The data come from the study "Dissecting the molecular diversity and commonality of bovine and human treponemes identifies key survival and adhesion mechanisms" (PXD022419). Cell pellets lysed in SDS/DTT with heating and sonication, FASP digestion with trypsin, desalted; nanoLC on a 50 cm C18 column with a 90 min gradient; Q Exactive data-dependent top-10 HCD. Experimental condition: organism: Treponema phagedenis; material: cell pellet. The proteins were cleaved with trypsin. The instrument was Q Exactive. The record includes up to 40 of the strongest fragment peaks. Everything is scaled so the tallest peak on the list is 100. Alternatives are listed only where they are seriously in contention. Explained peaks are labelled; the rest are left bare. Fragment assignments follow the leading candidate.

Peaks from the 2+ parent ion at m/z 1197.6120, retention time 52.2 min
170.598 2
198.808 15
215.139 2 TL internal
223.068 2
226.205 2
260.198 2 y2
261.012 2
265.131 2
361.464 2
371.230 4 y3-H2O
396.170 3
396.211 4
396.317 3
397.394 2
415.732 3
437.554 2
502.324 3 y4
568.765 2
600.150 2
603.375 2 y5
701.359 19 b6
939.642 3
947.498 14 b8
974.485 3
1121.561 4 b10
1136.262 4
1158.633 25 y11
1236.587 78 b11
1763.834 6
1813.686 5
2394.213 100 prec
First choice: RTQTVDFVSSDPNSGTVTLEIK
Reliability: 90%
Modified residues: none | Monoisotopic mass: 2393.2074 Da | Precursor error: +0.8 ppm | Intensity explained: 79% | Bond coverage: 7 of 21 | Precursor neutral mass: 2393.209 Da | Order not shown by the fragments: R1-D6, F7-V8, P12-V17, L19-E20, I21-K22